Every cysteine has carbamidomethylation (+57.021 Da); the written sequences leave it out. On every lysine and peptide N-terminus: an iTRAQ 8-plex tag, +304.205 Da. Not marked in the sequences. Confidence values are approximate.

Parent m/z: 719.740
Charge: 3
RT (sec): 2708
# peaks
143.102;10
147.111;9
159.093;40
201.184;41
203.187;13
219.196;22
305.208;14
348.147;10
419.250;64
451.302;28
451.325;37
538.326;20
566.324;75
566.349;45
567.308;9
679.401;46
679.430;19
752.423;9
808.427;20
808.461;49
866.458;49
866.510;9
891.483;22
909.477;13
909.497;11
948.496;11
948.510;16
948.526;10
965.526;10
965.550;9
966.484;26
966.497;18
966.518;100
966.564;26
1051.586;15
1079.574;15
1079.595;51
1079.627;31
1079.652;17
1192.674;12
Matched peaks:
- 451.325: y(1) +K
- 566.349: y(2) +D
- 752.423: y(3) +W
- 866.458: y(5) +GG
- 965.526: y(6) +V
- 419.250: b(1) +N
- 566.324: b(2) +F
- 679.401: b(3) +L
- 808.461: b(4) +E
- 909.497: b(5) +T
- 966.518: b(6) +G
- 1079.595: b(7) +L
- 1192.674: b(8) +I
- 891.483: b(5)-H2O
- 948.510: b(6)-H2O
- 538.326: a(2)
- 159.093: imm(W)
Candidates:
1) NFLETGLIVGGWDK (confidence 0.99)
Mods: only the fixed ones | Matched intensity: 62% | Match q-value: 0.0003 | Neutral mass: 2156.198 Da | Residues whose order the peaks leave open: none

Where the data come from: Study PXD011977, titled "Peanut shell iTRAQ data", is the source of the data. Species: Arachis hypogaea. Sample conditions: run type: fraction series; material: shell; extract: high-pH reversed-phase peptide fraction; itraq channels: mixed treatment conditions. The sample was digested using trypsin. MS instrument: TripleTOF 5600.